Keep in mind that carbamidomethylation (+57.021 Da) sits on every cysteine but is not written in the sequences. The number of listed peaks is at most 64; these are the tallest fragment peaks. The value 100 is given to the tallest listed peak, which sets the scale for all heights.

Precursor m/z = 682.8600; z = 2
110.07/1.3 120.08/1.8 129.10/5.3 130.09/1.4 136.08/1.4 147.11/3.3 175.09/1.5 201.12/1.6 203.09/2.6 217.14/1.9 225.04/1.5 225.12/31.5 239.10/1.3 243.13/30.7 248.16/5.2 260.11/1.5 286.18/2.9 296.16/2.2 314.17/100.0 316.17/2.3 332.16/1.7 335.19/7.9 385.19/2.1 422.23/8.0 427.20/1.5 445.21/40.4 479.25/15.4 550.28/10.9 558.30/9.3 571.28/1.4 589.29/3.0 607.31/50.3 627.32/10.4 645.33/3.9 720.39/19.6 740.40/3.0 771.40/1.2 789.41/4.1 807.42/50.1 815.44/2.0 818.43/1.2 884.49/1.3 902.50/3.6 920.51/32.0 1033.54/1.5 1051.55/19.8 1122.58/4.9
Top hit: [Acetyl]-SLAMLSLGAGSSTK
Probability: 0.99
Other candidates: none found
Modified residues: acetylation on the N-terminus; Elemental formula: C57H101N15O21S; Calculated mass: 1363.7017 Da; Cleavages seen: 12 of 13; Taxon: Homo sapiens; Observed mass: 1363.705 Da
Fragment ions:
ion	m/z
b3	314.17
y7	607.31
y9	807.42
b4	445.21
y10	920.51
b2-H2O	225.12
b2	243.13
y11	1051.55
y8	720.39
y5	479.25
y6	550.28
b6-H2O	627.32
b5	558.30
y4	422.23
y3	335.19
y1-H2O	129.10
y2	248.16
y12	1122.58
y9-H2O	789.41
b6	645.33
y10-H2O	902.50
y1	147.11
b7-H2O	740.40
y7-H2O	589.29
a3	286.18
int(AM)	203.09
int(LAM)	316.17
b3-H2O	296.16
b8	815.44
int(MLS)	332.16
int(LS)	201.12
b4-H2O	427.20
int(AM-CO)	175.09
y11-H2O	1033.54
y1-NH3	130.09

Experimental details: The sample was taken from Homo sapiens. Fragmentation technique: HCD.